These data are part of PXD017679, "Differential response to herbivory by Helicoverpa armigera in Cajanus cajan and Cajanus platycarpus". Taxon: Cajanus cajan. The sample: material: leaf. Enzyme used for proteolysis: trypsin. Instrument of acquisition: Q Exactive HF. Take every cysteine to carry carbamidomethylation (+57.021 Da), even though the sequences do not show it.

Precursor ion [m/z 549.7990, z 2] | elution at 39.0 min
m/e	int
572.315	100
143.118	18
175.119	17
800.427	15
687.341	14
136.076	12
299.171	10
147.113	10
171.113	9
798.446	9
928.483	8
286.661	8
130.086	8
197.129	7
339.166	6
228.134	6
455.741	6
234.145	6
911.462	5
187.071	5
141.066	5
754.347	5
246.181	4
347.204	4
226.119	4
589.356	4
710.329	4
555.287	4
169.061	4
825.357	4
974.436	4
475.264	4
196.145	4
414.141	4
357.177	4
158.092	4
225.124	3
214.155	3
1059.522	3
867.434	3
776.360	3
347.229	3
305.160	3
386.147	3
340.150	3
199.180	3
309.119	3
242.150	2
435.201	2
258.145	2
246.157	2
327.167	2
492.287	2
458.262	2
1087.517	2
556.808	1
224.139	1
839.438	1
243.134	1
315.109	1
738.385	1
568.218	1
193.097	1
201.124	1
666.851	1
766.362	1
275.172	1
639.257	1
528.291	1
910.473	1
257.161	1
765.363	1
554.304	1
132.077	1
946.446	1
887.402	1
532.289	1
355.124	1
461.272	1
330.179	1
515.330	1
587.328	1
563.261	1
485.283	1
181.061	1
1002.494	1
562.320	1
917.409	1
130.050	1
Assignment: AVQLDPQTAR
Confidence in the match: very strong, 99%
Modifications: none
Mass error: +0.5 ppm
Intensity explained: 58%
Cleavages seen: 8 of 9
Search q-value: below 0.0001
Source protein: Sucrose-phosphate synthase (KK1_005963, A0A151U227)
Protein positions: 802-811
Taxon: Cajanus cajan
Residues whose order the peaks leave open: A1-V2
Peaks accounted for:
- a2, 143.118
- y1-NH3, 158.092
- b2, 171.113
- y1, 175.119
- QL-CO internal, 214.155
- PQ internal, 226.119
- VQ internal, 228.134
- QL internal, 242.150
- y2, 246.157
- y5²⁺, 286.661
- b3, 299.171
- PQT internal, 327.167
- y3-NH3, 330.179
- y3, 347.204
- QLD internal, 357.177
- y8-H2O²⁺, 455.741
- y4, 475.264
- y5-H2O, 554.304
- y5-NH3, 555.287
- y5, 572.315
- y6, 687.341
- y7, 800.427
- y8-H2O, 910.473
- y8-NH3, 911.462
- y8, 928.483
Looks chimeric with: NCDFQMER (2+), giving y3 435.201, y4 563.261, y5 710.329, y6 825.357